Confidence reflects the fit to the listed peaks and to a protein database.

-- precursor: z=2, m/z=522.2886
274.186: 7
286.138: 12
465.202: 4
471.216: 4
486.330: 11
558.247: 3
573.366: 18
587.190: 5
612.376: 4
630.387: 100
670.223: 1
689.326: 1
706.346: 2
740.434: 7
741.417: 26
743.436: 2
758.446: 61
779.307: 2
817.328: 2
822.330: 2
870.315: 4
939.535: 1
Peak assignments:
274.19	y2+
486.33	y4+
573.37	y5+
630.39	y6+
758.45	y7+
286.14	b3+
471.22	b5+
558.25	b6+
612.38	y6-H2O+
740.43	y7-H2O+
741.42	y7-NH3+
Hits: {"DGIQGSIVVR": "confident"}
Mods: none
Precursor mass error: -13.8 ppm
Intensity explained: 91%
Bonds covered: 5 of 9
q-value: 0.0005
Source protein: Laccase BP76 (A0A0S3AND7)
Neutral mass: 1042.563 Da
Specificity: one end was not made by the enzyme

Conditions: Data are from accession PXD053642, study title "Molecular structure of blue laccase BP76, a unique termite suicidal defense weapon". Species of origin: Neocapritermes taracua. The sample: material: purified blue laccase BP76 protein; extract: LysC and trypsin digest. Digestion of the proteins employed trypsin. The spectra were recorded on timsTOF SCP.